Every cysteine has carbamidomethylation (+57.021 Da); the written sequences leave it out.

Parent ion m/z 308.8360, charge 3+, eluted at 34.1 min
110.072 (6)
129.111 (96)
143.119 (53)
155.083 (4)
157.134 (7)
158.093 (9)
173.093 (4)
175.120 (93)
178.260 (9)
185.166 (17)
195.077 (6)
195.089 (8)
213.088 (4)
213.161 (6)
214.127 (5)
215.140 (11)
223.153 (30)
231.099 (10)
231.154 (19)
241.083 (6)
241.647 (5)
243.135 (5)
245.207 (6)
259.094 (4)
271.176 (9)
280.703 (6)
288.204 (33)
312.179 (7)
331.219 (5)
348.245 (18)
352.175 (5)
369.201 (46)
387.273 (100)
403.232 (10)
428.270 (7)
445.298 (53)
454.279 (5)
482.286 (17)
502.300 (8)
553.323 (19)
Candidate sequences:
- LEEALGHR (uncertain, 50%)
- IEEALGHR (uncertain, 50%)
Leucine and isoleucine cannot be told apart here.
Measured neutral mass: 923.486 Da
Annotation for the leading candidate: 110.072 [immonium H] | 158.093 [y1-NH3] | 175.120 [y1] | 215.140 [a2] | 241.647 [y4++] | 243.135 [b2] | 312.179 [y2] | 352.175 [y3-NH3] | 369.201 [y3] | 482.286 [y4] | 553.323 [y5]

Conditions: Source organism: Rhizobium etli CFN 42. Comparative proteomics of Rhizobium etli CFN42 grown free-living for 6 h in ammonium-succinate minimal medium versus bacteroids isolated from Phaseolus vulgaris nodules at 18 days post-inoculation. Protein profiles were used to identify condition-specific isoenzymes and to infer transcriptional regulatory networks for each state. Cleaved with trypsin. Peptides were fragmented with HCD and the spectra were recorded on LTQ.